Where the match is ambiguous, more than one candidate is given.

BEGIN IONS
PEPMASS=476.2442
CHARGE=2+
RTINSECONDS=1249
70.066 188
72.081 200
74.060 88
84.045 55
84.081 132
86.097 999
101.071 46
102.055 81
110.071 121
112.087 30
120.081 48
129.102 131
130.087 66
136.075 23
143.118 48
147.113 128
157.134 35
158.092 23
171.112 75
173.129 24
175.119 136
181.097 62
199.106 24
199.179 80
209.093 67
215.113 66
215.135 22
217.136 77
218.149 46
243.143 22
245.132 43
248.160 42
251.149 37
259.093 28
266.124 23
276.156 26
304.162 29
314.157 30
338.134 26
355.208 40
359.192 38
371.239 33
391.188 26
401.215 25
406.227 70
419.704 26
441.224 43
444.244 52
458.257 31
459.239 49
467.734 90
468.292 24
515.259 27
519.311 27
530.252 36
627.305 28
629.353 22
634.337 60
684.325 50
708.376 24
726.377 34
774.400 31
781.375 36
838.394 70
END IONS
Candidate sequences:
1. LGM(ox)DISATK: 0.99
Precursor error: -0.5 ppm
Matched intensity: 51%
Measured neutral mass: 950.474 Da
Peak annotations: {"Imm-T": 74.060, "Imm-K-NH3": 84.081, "Imm-L/I": 86.097, "y1-H2O+": 129.102, "y1-NH3+": 130.087, "a2+": 143.118, "y1+": 147.113, "b2+": 171.112, "y2+": 248.160, "y7-CH4SO++": 359.192, "y7++": 391.188, "y4+": 406.227, "y8++": 419.704, "parent-CH4SO++": 444.244, "parent-NH3++": 467.734, "y5+": 519.311, "y6+": 634.337, "y8-CH4SO+": 774.400, "y7+": 781.375, "y8+": 838.394}

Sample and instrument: The specimen is from Bos taurus. Sample conditions: strain: German Holstein; material: kidney cortex and medulla; medium: total mixed ration, 15% crude protein. Protease for the digest: trypsin. Instrument used: Q Exactive HF.